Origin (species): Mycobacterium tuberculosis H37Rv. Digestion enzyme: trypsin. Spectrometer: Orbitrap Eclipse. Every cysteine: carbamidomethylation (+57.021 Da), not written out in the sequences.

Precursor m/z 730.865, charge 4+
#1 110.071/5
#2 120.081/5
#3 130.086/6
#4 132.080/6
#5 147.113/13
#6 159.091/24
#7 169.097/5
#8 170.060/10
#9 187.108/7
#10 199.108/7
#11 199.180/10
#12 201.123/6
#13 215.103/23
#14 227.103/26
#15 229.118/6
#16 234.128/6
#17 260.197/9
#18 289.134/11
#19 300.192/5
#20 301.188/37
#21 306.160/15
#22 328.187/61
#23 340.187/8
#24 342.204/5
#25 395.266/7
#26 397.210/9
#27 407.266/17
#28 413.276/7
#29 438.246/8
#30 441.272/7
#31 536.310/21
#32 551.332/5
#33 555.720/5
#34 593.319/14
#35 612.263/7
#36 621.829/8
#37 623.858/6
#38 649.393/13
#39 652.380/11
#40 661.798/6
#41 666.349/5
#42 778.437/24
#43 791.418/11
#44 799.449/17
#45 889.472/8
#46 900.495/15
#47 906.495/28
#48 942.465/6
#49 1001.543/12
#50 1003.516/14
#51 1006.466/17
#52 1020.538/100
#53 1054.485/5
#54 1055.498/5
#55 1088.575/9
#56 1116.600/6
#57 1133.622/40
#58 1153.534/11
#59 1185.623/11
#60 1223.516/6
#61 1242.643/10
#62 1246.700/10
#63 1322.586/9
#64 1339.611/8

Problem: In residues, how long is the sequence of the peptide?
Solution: 25 residues long.

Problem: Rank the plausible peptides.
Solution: WFDTNYHYLVPEIGPSTTFTLHPGK
Estimated probability: 99%

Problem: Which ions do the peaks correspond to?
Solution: 110.07 -> imm. H, 120.08 -> imm. F, 130.09 -> y1-NH3, 147.11 -> y1, 159.09 -> imm. W, 187.11 -> y2-NH3, 301.19 -> y3, 306.16 -> a2, 340.19 -> int(PEI), 397.21 -> int(PEIG), 438.25 -> y4, 551.33 -> y5, 555.72 -> b8-NH3 2+, 593.32 -> y11 2+, 612.26 -> b9-NH3 2+, 621.83 -> y12 2+, 652.38 -> y6, 661.80 -> b10-NH3 2+, 791.42 -> y15 2+, 799.45 -> y7, 900.50 -> y8, 1001.54 -> y9, 1088.58 -> y10, 1185.62 -> y11, 1223.52 -> b9-NH3, 1242.64 -> y12, 1322.59 -> b10-NH3, 1339.61 -> b10
Likely also present: VDLLNQEIEFLK [z=2] - 215.10 -> b2, 260.20 -> y2, 328.19 -> b3, 407.27 -> y3, 441.27 -> b4, 536.31 -> y4, 649.39 -> y5, 778.44 -> y6, 906.50 -> y7, 1020.54 -> y8, 1133.62 -> y9, 1246.70 -> y10